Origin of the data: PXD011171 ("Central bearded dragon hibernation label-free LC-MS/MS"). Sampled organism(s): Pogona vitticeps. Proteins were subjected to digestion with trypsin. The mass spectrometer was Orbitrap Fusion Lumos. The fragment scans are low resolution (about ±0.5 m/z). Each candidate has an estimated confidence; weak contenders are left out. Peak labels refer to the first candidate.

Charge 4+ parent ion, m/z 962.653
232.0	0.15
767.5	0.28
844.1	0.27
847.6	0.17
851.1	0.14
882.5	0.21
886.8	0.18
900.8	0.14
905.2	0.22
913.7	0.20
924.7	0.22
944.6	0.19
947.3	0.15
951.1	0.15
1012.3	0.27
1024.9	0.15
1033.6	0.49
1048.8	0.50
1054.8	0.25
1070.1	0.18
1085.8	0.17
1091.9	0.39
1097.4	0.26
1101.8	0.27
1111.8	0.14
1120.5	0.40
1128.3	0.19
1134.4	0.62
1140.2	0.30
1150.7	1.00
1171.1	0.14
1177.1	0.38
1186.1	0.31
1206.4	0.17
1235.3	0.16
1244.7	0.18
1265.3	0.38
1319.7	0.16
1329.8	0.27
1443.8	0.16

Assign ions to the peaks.
1120.5 [y_10]; 847.6 [y_16^2]; 905.2 [y_17^2]; 1101.8 [y_20^2]; 1150.7 [y_21^2]; 767.5 [y_21^3]; 1186.1 [y_22^2]; 844.1 [y_24^3]; 1329.8 [y_25^2]; 886.8 [y_25^3]; 924.7 [y_26^3]; 1443.8 [y_27^2]; 1054.8 [y_29^3]; 1097.4 [y_30^3]; 1140.2 [y_31^3]; 1206.4 [y_33^3]; 232.0 [b_2]; 1128.3 [b_20^2]; 1091.9 [b_30^3]; 1033.6 [y_19^2 or y_9]; 1265.3 [y_24^2 or b_23^2]; 1319.7 [y_12 or b_11]

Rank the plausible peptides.
AC(cam)AQQQQM(ox)DLESAAPHQEDTGESAKSTEARPDDDD
Match confidence: very strong

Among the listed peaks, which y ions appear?
y10, y16, y17, y20, y21, y22, y24, y25, y26, y27, y29, y30, y31 and y33.

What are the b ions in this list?
b2, b20 and b30.